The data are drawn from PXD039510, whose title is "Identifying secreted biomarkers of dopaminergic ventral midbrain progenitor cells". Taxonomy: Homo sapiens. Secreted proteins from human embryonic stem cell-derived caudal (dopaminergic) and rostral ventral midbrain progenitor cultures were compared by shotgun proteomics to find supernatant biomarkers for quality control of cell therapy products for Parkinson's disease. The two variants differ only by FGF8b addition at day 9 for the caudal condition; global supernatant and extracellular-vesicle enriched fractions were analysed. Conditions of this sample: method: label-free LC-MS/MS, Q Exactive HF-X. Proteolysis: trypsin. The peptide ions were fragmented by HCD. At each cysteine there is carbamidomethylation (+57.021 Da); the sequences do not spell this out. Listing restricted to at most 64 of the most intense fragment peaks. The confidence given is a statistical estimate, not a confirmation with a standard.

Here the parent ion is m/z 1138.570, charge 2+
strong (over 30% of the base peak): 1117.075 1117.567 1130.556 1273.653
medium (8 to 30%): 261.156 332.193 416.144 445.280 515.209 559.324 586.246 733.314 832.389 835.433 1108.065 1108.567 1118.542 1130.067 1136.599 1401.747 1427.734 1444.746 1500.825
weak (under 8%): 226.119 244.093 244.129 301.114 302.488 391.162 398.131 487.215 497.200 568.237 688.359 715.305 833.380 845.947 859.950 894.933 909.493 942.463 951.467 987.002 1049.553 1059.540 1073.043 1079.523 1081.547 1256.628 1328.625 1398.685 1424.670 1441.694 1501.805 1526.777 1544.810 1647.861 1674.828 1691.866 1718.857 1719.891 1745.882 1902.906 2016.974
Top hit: DGAGDVAFVK(+43.01)HSTIFENLANK
Estimated probability: 90%
Runners-up: none found
Modified residues: carbamylation on K10
Formula: C100H154N28O33
Calculated mass: 2275.1233 Da
Intensity explained: 46%
Bonds covered: 17 of 20
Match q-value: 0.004
Source protein: Serotransferrin (TF, P02787)
Species: Homo sapiens
Order not shown by the fragments: D1-A3, N20-K21
Fragment assignments:
261.156  y2 +NK
332.193  y3 +A
445.280  y4 +L
559.324  y5 +N
688.359  y6 +E
835.433  y7 +F
1049.553  y9 +TI
1136.599  y10 +S
1273.653  y11 +H
1444.746  y12 +K(+43.01)
845.947  y14++ +FV
244.093  b3 +DGA
301.114  b4 +G
416.144  b5 +D
515.209  b6 +V
586.246  b7 +A
733.314  b8 +F
832.389  b9 +V
1328.625  b13
1441.694  b14 +I
244.129  y2-NH3
1256.628  y11-NH3
1427.734  y12-NH3
1526.777  y13-NH3
398.131  b5-H2O
497.200  b6-H2O
568.237  b7-H2O
715.305  b8-H2O
1424.670  b14-NH3
487.215  a6
1130.067  p-NH3++
391.162  int. FEN